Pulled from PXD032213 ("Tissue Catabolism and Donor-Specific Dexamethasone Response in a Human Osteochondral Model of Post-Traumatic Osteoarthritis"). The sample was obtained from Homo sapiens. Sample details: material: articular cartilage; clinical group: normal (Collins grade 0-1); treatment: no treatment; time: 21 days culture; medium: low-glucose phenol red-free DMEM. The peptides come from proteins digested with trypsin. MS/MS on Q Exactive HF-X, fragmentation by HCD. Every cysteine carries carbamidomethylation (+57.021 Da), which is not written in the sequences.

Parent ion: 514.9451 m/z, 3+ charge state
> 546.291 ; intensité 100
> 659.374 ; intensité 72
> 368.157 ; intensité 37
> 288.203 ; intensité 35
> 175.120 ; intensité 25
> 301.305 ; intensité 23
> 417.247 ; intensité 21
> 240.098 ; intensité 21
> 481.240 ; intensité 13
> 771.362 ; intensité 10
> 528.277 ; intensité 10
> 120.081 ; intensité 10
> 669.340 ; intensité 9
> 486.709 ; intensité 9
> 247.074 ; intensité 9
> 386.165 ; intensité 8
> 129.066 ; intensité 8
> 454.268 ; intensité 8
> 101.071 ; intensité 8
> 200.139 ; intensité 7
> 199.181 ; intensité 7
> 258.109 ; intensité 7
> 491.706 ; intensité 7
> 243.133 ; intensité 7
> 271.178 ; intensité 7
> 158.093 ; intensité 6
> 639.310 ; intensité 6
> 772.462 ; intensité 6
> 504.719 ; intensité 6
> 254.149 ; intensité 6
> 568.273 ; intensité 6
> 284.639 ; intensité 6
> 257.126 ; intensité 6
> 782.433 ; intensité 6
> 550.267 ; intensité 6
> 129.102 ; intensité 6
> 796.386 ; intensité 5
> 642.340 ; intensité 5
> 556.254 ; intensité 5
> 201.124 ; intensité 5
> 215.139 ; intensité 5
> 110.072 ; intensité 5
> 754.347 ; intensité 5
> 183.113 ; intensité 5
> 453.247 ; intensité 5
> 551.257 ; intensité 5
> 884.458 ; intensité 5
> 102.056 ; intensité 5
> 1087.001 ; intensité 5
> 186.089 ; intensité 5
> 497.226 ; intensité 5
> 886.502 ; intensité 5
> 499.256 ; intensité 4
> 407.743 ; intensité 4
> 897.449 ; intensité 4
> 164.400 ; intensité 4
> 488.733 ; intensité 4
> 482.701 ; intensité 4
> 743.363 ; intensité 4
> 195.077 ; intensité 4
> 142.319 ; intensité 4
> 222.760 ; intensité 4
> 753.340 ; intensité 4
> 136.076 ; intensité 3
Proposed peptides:
1. EQQLSANIIEELR, probability 99%
Elemental formula: C65H111N19O24 | Calculated mass: 1541.8049 Da | Share of listed intensity explained: 69% | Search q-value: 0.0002 | Taxon: Homo sapiens | Order not shown by the fragments: E1-Q2, S5-A6
Fragment annotation:
546.291	y4
659.374	y5
368.157	b3-18
288.203	y2
175.120	y1
417.247	y3
240.098	b2-18
481.240	b4-18
771.362	b7
528.277	y4-18
386.165	b3
101.071	Q immonium
258.109	b2
243.133	int. IE
271.178	y2-17
158.093	y1-17
639.310	b6-18
772.462	y6
568.273	b5-18
257.126	int. QQ
642.340	y5-17
201.124	int. LS
215.139	int. IE-28
754.347	b7-17
183.113	int. LS-18
884.458	b8
102.056	a1
186.089	int. AN
886.502	y7
499.256	b4